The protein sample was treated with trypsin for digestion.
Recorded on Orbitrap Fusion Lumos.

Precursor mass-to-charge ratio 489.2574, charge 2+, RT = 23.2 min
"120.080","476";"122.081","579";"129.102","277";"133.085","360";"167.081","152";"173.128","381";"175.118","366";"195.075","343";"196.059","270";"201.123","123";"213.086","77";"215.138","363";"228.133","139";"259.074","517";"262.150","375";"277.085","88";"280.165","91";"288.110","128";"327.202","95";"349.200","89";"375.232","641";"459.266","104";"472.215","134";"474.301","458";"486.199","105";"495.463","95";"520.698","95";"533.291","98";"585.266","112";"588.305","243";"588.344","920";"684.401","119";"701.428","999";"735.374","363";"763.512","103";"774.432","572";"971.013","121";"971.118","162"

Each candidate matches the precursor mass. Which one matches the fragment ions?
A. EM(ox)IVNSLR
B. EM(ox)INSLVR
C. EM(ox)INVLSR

The answer is C. The b and y ion matches total 5 for A, 5 for B and 7 for C.

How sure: 99%
Interpreted peaks: y1 175.118 | y2 262.150 | y3 375.232 | y4 474.301 | y5 588.344 | y6 701.428 | b2 277.085 | y6-NH3 684.401 | b2-CH4SO 213.086 | b2-H2O 259.074 | b4-H2O 486.199 | b5-H2O 585.266 | LS-CO internal 173.128 | LS internal 201.123 | IN internal 228.133 | INV internal 327.202